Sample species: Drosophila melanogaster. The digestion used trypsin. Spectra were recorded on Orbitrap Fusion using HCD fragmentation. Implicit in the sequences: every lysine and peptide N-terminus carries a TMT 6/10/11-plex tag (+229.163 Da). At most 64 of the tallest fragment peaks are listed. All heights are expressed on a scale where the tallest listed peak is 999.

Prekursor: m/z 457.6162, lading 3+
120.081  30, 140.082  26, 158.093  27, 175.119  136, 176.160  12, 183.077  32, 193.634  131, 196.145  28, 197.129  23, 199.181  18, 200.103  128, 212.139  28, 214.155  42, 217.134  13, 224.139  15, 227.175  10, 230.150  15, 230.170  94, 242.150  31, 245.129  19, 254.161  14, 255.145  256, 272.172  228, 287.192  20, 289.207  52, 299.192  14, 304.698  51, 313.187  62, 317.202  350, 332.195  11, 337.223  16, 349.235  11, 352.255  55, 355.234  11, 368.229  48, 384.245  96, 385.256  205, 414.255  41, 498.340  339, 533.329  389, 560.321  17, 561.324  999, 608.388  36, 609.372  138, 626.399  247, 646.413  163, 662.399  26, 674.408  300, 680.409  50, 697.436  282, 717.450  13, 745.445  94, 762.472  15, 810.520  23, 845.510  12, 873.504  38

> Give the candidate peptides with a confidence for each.
SPFIAQILPR
Assignment confidence: secure

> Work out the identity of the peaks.
| m/z | ion |
|---|---|
| 120.081 | imm(F) |
| 158.093 | y1-17 |
| 175.119 | y1 |
| 199.181 | internal IL-28 |
| 200.103 | internal AQ |
| 214.155 | internal QI-28 |
| 217.134 | internal PF-28 |
| 227.175 | internal IL |
| 230.170 | intact tag |
| 242.150 | internal QI |
| 245.129 | internal PF |
| 254.161 | y2-18 |
| 255.145 | y2-17 |
| 272.172 | y2 |
| 289.207 | a1 |
| 313.187 | internal IAQ |
| 317.202 | b1 |
| 332.195 | internal FIA |
| 355.234 | internal QIL |
| 368.229 | y3-17 |
| 385.256 | y3 |
| 414.255 | b2 |
| 498.340 | y4 |
| 533.329 | a3 |
| 561.324 | b3 |
| 609.372 | y5-17 |
| 626.399 | y5 |
| 646.413 | a4 |
| 674.408 | b4 |
| 680.409 | y6-17 |
| 697.436 | y6 |
| 717.450 | a5 |
| 745.445 | b5 |
| 810.520 | y7 |
| 845.510 | a6 |
| 873.504 | b6 |

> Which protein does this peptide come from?
Filamin-A (cher, Q9VEN1), residues 629 to 638.

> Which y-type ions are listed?
y1, y2, y3, y4, y5, y6 and y7.

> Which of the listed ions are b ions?
b1, b2, b3, b4, b5 and b6.

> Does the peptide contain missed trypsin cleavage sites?
The peptide contains none.